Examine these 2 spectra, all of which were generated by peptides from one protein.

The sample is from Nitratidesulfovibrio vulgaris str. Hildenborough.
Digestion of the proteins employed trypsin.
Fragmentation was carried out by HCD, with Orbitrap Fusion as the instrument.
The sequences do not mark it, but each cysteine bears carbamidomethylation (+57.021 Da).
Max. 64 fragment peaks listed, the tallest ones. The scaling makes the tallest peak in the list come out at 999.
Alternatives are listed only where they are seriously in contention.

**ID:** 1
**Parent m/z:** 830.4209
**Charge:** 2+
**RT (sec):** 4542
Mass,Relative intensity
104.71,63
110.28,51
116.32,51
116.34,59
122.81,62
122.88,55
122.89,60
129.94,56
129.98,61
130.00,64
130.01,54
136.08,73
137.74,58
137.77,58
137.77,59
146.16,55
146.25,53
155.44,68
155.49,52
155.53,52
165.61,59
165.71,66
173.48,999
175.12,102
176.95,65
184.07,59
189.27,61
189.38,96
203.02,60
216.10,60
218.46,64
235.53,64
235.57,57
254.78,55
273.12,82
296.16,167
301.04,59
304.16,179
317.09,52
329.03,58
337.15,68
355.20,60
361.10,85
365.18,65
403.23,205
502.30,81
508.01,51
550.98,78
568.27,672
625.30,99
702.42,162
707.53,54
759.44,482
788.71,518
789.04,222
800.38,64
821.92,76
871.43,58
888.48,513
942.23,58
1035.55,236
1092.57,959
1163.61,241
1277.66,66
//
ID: [-17.0265]-QIASNAGFEGSIVVER
Confidence: secure, 99%
What each peak is: 175.12 y1, 304.16 y2, 403.23 y3, 502.30 y4, 702.42 y6, 759.44 y7, 888.48 y8, 1035.55 y9, 1092.57 y10, 1163.61 y11, 1277.66 y12, 296.16 b3, 568.27 b6, 625.30 b7, 365.18 b4-H2O, 821.92 precursor-NH3^2, 273.12 int(ASN)

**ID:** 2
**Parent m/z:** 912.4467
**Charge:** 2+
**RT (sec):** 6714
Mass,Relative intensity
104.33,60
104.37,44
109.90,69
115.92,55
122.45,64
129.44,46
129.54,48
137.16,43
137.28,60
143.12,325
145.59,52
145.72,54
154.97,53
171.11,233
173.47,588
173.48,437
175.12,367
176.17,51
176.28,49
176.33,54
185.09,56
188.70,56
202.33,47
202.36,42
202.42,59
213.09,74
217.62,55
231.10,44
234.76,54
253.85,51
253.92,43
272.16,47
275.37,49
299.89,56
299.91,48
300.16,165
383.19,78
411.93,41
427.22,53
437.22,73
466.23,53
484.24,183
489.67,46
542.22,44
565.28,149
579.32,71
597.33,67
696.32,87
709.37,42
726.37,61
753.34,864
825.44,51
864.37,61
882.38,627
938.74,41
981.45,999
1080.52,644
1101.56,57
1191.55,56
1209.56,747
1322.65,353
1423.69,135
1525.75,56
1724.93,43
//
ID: GLETTLEVVEGMQFDR
Confidence: secure, 99%
What each peak is: 175.12 y1, 437.22 y3, 565.28 y4, 696.32 y5, 753.34 y6, 882.38 y7, 981.45 y8, 1080.52 y9, 1209.56 y10, 1322.65 y11, 1423.69 y12, 171.11 b2, 300.16 b3, 864.37 y7-H2O, 1191.55 y10-H2O, 383.19 b4-H2O, 484.24 b5-H2O, 597.33 b6-H2O, 726.37 b7-H2O, 825.44 b8-H2O, 143.12 a2, 272.16 a3, 213.09 int(ET-H2O), 231.10 int(ET)

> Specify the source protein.
Chaperonin GroEL (groEL, Q72AL6).

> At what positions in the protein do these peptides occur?
GLETTLEVVEGMQFDR (182-197), QIASNAGFEGSIVVER (453-468).

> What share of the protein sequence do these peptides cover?
Together they cover 32 out of 547 residues (6%).